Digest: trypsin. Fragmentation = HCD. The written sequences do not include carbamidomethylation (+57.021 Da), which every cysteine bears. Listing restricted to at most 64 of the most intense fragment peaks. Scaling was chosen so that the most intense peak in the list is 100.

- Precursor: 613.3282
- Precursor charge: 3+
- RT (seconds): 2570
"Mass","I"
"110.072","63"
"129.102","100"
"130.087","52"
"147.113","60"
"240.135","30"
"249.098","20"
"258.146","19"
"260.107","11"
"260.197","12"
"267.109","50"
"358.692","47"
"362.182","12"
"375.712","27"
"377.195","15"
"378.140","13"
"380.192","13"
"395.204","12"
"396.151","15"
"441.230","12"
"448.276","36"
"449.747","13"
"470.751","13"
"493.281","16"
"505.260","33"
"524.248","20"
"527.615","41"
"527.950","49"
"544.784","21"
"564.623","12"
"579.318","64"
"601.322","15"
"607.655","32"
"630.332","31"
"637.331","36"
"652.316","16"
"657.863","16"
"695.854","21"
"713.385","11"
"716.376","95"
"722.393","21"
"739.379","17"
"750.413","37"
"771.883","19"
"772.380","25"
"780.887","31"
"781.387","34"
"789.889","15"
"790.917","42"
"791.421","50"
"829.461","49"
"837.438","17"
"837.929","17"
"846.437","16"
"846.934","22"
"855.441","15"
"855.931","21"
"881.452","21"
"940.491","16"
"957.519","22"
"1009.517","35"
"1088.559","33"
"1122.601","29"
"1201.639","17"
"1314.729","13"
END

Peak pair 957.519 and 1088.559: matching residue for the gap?
Taking the difference yields 131.040, in agreement with methionine (M), residue mass 131.040.

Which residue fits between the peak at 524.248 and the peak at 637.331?
That is a gap of 113.083, so it matches leucine or isoleucine (L/I) (residue mass 113.084).

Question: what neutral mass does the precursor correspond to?
Using (m/z − 1.00728) × 3, the mass is 1836.963 Da.

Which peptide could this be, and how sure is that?
KEHEILMQLHMSTLK
Reliability: 99%

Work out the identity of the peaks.
m/z 110.07: imm H
m/z 129.10: y1-H2O
m/z 130.09: y1-NH3
m/z 147.11: y1
m/z 240.14: b2-H2O
m/z 249.10: internal EH-H2O
m/z 258.15: b2
m/z 260.11: internal MQ
m/z 260.20: y2
m/z 267.11: internal EH
m/z 358.69: y6++
m/z 362.18: internal HEI-H2O
m/z 375.71: b6++
m/z 377.20: b3-H2O
m/z 378.14: internal EHE-H2O
m/z 380.19: internal HEI
m/z 395.20: b3
m/z 396.15: internal EHE
m/z 441.23: b7++
m/z 448.28: y4
m/z 470.75: y8-NH3++
m/z 493.28: internal HEIL
m/z 505.26: b8++
m/z 524.25: b4
m/z 527.62: y13+++
m/z 527.95: y13+++ 13C
m/z 544.78: y9++
m/z 579.32: y5
m/z 601.32: y10++
m/z 607.66: precursor-NH3+++
m/z 630.33: b10++
m/z 637.33: b5
m/z 657.86: y11++
m/z 695.85: b11++
m/z 713.39: y12-H2O++
m/z 716.38: y6
m/z 722.39: y12++
m/z 750.41: b6
m/z 780.89: b13-H2O++
m/z 781.39: b13-NH3++
m/z 789.89: b13++
m/z 790.92: y13++
m/z 791.42: y13++ 13C
m/z 829.46: y7
m/z 837.44: b14-H2O++
m/z 837.93: b14-NH3++
m/z 846.44: b14++
m/z 846.93: y14-NH3++
m/z 855.44: y14++
m/z 881.45: b7
m/z 940.49: y8-NH3
m/z 957.52: y8
m/z 1009.52: b8
m/z 1088.56: y9
m/z 1122.60: b9
m/z 1201.64: y10
m/z 1314.73: y11